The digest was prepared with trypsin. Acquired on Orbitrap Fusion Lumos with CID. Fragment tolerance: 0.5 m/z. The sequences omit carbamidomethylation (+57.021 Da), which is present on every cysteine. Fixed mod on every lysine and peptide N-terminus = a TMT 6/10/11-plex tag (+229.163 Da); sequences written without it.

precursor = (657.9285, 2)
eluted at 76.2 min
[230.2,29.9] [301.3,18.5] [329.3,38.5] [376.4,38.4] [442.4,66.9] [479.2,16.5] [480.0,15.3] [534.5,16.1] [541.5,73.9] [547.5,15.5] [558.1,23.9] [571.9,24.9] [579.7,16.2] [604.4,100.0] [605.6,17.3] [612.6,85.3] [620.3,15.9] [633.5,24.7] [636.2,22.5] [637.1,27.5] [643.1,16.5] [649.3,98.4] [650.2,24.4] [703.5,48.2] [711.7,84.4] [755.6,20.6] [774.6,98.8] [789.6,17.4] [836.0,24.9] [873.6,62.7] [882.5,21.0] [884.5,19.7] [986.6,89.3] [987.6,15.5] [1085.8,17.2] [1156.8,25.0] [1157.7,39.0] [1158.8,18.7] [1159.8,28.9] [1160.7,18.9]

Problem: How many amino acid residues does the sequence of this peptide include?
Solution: The peptide has 9 residues.

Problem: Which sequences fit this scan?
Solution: VLVAVGNGK [very high]

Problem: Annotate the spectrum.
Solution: 376.4 y1 +K, 547.5 y3 +NG, 604.4 y4 +G, 703.5 y5 +V, 774.6 y6 +A, 873.6 y7 +V, 986.6 y8 +L, 329.3 b1 +V, 442.4 b2 +L, 541.5 b3 +V, 612.6 b4 +A, 711.7 b5 +V, 882.5 b7 +GN, 301.3 a1, 649.3 parent-H2O^2, 605.6 y4 M+1, 987.6 y8 M+1

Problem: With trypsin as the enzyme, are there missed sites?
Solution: Zero missed sites.

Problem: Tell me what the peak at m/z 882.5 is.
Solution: m/z 882.5: b7, the first 7 residues (VLVAVGN), charge 1+.

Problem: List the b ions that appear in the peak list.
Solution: b1, b2, b3, b4, b5 and b7.

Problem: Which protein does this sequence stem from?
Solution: Small ribosomal subunit protein uS5m (MRPS5, P82675), residues 243 to 251.